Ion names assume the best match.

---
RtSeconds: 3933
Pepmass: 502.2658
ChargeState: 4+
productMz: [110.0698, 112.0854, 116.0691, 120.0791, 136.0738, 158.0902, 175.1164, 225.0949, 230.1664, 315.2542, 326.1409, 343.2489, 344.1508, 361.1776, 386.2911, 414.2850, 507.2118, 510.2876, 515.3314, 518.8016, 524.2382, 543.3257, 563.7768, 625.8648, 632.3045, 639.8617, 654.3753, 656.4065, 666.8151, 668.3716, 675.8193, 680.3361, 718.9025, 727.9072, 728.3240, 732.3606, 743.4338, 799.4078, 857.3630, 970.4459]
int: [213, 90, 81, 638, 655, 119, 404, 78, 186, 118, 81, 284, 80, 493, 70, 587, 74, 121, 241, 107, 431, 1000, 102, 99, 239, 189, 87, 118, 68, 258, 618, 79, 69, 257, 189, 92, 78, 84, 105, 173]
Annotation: 175.1164 y1, 361.1776 y3, 524.2382 y4, 728.3240 y6, 857.3630 y7, 970.4459 y8, 563.7768 y9^2, 632.3045 y10^2, 675.8193 y11^2, 732.3606 y12^2, 343.2489 b1, 414.2850 b2, 543.3257 b3, 656.4065 b4, 743.4338 b5, 518.8016 b7^2, 639.8617 b9^2, 668.3716 b10^2, 158.0902 y1-17, 344.1508 y3-17, 507.2118 y4-17, 666.8151 y11-18^2, 510.2876 b7-17^2, 315.2542 a1, 386.2911 a2, 515.3314 a3, 225.0949 internal-SH, 110.0698 Imm-H, 112.0854 Imm-R-17, 120.0791 Imm-F, 136.0738 Imm-Y, 230.1664 whole tag
Likeliest peptide: (+229.16)-LAEISHRLEGFYGER [confident]
Mods: a TMT 6/10/11-plex tag on the N-terminus; Formula: C87[13C]4H141N24[15N]O26; Cleavages seen: 13 of 14; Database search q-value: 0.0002; From protein: Dedicator of cytokinesis protein 7 (Dock7, Q8R1A4); Position in protein: 1860-1874; Species: Mus musculus; Neutral mass: 2005.034 Da; Order taken from the database: G13-E14

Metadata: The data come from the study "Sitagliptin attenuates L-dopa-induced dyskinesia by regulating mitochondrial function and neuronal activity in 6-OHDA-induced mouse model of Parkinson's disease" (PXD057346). The sample under study is from Mus musculus. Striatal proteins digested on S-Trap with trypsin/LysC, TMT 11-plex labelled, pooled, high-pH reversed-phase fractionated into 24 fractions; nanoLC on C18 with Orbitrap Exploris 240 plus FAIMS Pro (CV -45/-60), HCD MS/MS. Conditions of this sample: run type: fraction series; material: striatum; mixed conditions: vehicle + L-dopa and sitagliptin + L-dopa; fraction: fraction 09. The sample was digested using trypsin. Instrument and fragmentation method: Orbitrap Exploris 240, HCD.